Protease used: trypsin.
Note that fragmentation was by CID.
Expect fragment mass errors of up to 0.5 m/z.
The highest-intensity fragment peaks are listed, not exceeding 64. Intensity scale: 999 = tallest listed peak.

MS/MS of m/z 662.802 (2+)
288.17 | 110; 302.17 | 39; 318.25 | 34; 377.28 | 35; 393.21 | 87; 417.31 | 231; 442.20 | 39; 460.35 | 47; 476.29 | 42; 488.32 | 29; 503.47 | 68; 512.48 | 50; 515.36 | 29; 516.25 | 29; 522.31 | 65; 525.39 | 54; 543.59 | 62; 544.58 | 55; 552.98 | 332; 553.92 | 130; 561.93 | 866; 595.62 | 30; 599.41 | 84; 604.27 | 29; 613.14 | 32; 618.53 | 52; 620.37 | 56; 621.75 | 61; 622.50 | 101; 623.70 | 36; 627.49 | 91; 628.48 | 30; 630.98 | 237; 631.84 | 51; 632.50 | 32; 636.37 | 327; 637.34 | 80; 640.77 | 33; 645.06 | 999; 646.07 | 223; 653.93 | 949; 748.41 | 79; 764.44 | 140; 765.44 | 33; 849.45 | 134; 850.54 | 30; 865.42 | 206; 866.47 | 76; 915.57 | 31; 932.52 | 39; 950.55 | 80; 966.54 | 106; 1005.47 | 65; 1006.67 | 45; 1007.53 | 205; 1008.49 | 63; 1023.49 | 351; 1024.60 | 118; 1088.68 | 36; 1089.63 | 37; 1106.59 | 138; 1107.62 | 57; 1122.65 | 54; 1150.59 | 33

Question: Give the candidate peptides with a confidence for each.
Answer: AMVGTTQNEAM(+15.99)R
Match confidence: 0.99
Lower-ranked matches: none close

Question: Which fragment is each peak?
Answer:
ion	m/z
y3 +AM(+15.99)R	393.21
y4 +E	522.31
y5 +N	636.37
y6 +Q	764.44
y7 +T	865.42
y8 +T	966.54
y9 +G	1023.49
y10^2 +V	561.93
y11^2 +M	627.49
b3 +AMV	302.17
b5 +GT	460.35
b9	932.52
b11 +AM(+15.99)	1150.59
y9-18	1005.47
y10-18^2	552.98
b5-18	442.20
precursor-18^2	653.93
y5 13C	637.34
y6 13C	765.44
y7 13C	866.47
y9-18 13C	1006.67
y9 13C	1024.60

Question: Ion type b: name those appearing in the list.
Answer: b3, b5, b9 and b11.

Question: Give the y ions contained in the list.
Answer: y3, y4, y5, y6, y7, y8, y9, y10 and y11.

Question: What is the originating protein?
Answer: Pyridinium-3,5-bisthiocarboxylic acid mononucleotide nickel insertion protein (larC, A0A1M6FAZ8, Butyrivibrio fibrisolvens), residues 268 to 279.